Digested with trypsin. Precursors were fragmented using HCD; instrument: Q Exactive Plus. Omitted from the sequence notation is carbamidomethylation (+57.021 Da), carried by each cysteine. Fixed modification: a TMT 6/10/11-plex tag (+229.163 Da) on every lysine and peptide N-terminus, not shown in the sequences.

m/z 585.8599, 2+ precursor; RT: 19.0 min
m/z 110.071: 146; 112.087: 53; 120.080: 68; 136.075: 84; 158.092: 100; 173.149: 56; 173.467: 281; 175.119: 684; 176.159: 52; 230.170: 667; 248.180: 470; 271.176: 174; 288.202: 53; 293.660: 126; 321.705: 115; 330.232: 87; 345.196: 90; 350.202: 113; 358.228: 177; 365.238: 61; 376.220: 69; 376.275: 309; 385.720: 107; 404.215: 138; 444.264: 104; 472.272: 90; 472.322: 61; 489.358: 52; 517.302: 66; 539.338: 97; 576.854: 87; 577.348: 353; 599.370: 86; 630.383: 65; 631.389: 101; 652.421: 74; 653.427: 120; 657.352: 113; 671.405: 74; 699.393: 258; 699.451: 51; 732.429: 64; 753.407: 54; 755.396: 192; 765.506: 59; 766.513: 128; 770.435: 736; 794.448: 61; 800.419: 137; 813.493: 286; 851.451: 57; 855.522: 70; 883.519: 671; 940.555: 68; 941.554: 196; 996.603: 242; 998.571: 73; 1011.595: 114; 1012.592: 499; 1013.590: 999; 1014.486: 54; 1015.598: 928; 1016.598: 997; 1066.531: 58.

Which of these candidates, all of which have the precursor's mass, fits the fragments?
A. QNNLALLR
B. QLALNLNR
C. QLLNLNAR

Choose A, QNNLALLR.

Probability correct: 0.99
Fragment assignments: 770.435 b5 | 175.119 y1 | 883.519 b6 | 230.170 whole tag | 577.348 precursor-NH3++ | 813.493 y7 | 699.393 b4 | 996.603 b7 | 358.228 b1 | 271.176 y2-NH3 | 158.092 y1-NH3 | 472.272 b2 | 576.854 precursor-H2O++ | 330.232 a1 | 671.405 a4 | 855.522 a6 | 472.322 y4 | 753.407 b5-NH3 | 112.087 immonium R-NH3 | 288.202 y2 | 699.451 y6